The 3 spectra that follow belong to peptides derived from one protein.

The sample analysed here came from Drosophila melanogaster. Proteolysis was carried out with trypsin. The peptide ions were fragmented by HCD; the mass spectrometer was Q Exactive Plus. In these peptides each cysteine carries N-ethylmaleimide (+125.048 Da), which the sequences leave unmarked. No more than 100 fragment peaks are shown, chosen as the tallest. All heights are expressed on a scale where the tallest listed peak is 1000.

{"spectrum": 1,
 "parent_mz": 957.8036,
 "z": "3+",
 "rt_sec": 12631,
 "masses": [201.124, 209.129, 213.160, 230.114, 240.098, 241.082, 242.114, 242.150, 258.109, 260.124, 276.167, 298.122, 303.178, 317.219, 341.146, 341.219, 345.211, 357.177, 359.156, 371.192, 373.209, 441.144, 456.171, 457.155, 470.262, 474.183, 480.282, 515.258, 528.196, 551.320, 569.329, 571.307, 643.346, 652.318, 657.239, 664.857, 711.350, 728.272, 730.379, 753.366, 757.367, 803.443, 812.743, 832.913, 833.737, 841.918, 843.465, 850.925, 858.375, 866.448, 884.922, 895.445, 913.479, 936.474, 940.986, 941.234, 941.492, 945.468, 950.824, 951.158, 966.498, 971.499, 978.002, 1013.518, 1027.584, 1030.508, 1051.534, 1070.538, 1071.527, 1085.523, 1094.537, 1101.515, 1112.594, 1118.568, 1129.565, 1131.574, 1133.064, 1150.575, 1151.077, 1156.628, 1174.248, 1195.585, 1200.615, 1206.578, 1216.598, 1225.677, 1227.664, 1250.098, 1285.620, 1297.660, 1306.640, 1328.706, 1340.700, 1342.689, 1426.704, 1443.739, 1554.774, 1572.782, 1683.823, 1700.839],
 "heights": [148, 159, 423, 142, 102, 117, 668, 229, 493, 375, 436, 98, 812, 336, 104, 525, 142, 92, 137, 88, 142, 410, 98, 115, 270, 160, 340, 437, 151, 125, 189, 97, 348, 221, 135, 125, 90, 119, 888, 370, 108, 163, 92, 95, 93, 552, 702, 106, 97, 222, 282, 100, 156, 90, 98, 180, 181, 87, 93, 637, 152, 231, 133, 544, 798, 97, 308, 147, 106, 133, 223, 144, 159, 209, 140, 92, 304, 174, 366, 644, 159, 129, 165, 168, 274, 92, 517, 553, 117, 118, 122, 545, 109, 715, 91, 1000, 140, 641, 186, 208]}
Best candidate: STAISM(ox)YFEVEEKDLVFITHPDQR
Confidence: 0.99
Peak annotations: 242.11 b3-H2O, 260.12 b3, 303.18 y2, 341.15 int PDQ, 345.21 a4, 373.21 b4, 515.26 y4, 652.32 y5, 753.37 y6, 866.45 y7, 913.48 y15++, 936.47 prec-CH4SO+++, 978.00 y16++, 1013.52 y8, 1051.53 y17++, 1112.59 y9, 1133.06 y18++, 1206.58 y19++, 1225.68 y10, 1250.10 y20++, 1306.64 y21++, 1340.70 y11

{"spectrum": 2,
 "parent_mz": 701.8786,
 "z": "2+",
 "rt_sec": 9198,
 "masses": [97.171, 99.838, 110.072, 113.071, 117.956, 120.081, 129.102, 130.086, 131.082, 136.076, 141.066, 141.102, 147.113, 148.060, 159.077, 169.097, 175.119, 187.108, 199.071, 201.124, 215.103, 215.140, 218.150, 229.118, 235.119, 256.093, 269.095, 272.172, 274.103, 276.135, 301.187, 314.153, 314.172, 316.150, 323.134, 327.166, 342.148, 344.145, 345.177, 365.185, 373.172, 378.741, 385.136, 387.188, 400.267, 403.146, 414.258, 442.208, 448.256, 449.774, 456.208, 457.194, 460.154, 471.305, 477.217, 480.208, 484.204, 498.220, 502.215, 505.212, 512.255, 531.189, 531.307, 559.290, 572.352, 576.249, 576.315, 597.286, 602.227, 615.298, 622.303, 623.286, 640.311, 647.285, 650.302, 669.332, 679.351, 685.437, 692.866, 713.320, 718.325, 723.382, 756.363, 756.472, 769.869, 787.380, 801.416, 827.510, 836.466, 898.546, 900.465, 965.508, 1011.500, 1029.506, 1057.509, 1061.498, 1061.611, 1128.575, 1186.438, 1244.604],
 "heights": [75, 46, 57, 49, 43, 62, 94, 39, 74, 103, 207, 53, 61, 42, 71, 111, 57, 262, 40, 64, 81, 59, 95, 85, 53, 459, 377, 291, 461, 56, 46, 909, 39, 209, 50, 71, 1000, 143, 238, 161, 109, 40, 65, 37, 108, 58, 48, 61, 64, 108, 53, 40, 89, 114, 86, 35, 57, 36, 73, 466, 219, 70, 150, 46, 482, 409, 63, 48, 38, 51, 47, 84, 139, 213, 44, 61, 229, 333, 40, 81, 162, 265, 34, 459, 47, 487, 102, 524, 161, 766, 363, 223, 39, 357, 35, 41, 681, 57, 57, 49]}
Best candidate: CLYAAAITAKPR
Confidence: 0.99
Peak annotations: 136.08 immonium Y, 175.12 y1, 215.14 int IT, 272.17 y2, 301.19 int TAK, 314.15 a2, 342.15 b2, 378.74 y7++, 400.27 y3, 414.26 y8++, 449.77 y9++, 471.31 y4, 477.22 a3, 505.21 b3, 531.31 y10++, 572.35 y5, 576.25 b4, 647.29 b5, 685.44 y6, 718.33 b6, 756.47 y7, 827.51 y8, 898.55 y9, 1061.61 y10
Another precursor seems to contribute: GTDVELFQFM(ox)AK (2+), giving 147.11 y1, 159.08 b2, 218.15 y2, 274.10 b3, 365.19 y3, 373.17 b4, 502.22 b5, 512.26 y4, 615.30 b6, 640.31 y5, 787.38 y6, 900.47 y7, 1029.51 y8, 1128.58 y9

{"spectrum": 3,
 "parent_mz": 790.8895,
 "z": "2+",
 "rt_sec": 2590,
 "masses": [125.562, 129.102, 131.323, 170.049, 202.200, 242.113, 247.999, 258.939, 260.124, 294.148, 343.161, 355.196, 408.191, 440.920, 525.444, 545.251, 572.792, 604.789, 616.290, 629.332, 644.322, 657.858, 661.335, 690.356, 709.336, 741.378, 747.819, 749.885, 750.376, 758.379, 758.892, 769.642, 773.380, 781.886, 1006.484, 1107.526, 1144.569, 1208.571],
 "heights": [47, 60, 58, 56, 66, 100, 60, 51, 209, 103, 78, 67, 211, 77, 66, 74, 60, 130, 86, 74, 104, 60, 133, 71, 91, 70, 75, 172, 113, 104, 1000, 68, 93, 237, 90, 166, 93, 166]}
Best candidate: TGTITTFKDAHNM(ox)K
Confidence: 0.99
Peak annotations: 129.10 y1-H2O, 242.11 b3-H2O, 260.12 b3, 294.15 y2, 355.20 b4-H2O, 408.19 y3, 545.25 y4, 572.79 y10-CH4SO++, 604.79 y10++, 616.29 y5, 629.33 y11-CH4SO++, 644.32 b12++, 661.34 y11++, 709.34 b13-NH3++, 758.89 prec-CH4SO++, 781.89 prec-H2O++, 1006.48 y8, 1107.53 y9, 1144.57 y10-CH4SO, 1208.57 y10

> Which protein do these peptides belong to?
Eukaryotic translation elongation factor 2 (eEF2, P13060).

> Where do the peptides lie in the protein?
STAISMYFEVEEKDLVFITHPDQR (72-95), TGTITTFKDAHNMK (468-481), CLYAAAITAKPR (714-725).

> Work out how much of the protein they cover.
50 of its 844 residues (6%).